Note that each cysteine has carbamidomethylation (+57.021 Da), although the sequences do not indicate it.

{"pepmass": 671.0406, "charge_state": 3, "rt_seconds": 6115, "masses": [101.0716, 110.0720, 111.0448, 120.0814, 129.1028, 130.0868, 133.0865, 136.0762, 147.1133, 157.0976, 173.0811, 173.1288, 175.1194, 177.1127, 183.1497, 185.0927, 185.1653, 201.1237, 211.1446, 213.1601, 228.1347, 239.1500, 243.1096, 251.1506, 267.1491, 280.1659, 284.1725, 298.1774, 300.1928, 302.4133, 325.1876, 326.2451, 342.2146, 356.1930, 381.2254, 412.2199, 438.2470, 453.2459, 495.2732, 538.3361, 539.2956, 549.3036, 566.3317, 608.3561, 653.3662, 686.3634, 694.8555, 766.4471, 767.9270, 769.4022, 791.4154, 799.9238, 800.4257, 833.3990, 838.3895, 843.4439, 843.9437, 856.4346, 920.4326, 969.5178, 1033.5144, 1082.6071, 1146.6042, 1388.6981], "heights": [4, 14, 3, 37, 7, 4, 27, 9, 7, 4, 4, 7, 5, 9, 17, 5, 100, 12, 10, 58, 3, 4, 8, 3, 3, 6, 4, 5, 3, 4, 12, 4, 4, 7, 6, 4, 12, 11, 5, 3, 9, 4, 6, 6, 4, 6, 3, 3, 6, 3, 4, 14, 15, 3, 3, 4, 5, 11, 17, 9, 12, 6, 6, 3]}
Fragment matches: {"y1 +K": 147.1133, "y2 +H": 284.1725, "y3 +P": 381.2254, "y4 +G": 438.2470, "y5 +T": 539.2956, "y6 +F": 686.3634, "y7 +M(+15.99)": 833.3990, "y8 +S": 920.4326, "y9 +L": 1033.5144, "y10 +L": 1146.6042, "y12 +NQ": 1388.6981, "y12^2": 694.8555, "y14^2 +PL": 799.9238, "y15^2 +S": 843.4439, "b2 +LV": 213.1601, "b3 +I": 326.2451, "y1-H2O": 129.1028, "y1-NH3": 130.0868, "y2-NH3": 267.1491, "y7-CH4SO": 769.4022, "y8-CH4SO": 856.4346, "y9-CH4SO": 969.5178, "y10-CH4SO": 1082.6071, "y14-CH4SO^2": 767.9270, "y14-NH3^2": 791.4154, "a2": 185.1653, "internal-SP-CO": 157.0976, "internal-IS-CO": 173.1288, "internal-PL-CO": 183.1497, "internal-SP": 185.0927, "internal-IS": 201.1237, "internal-PL": 211.1446, "internal-LN": 228.1347, "internal-NQ": 243.1096, "internal-ISP-H2O": 280.1659, "internal-ISP": 298.1774, "internal-VIS": 300.1928, "internal-PLN": 325.1876, "internal-LNQ": 356.1930, "internal-SPLN": 412.2199, "internal-PLNQ": 453.2459, "internal-PLNQL": 566.3317, "Imm-Q": 101.0716, "Imm-H": 110.0720, "Imm-F": 120.0814, "y14^2 M+1": 800.4257, "y15^2 M+1": 843.9437}
Top candidate: LVISPLNQLLSM(+15.99)FTGPHK
Estimated confidence: confident, 99%
Modifications: oxidation on M12; Monoisotopic mass: 2010.0972 Da; Matched intensity: 84%; Source protein: Dynamin-binding protein (DNMBP, Q6XZF7); Protein positions: 1102-1119; Species: Homo sapiens; Observed mass: 2010.100 Da

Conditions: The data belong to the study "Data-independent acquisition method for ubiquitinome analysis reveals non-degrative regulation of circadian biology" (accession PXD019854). The sample was taken from Homo sapiens. Digestion enzyme: trypsin. Instrument used: Q Exactive. Fragmentation used: HCD.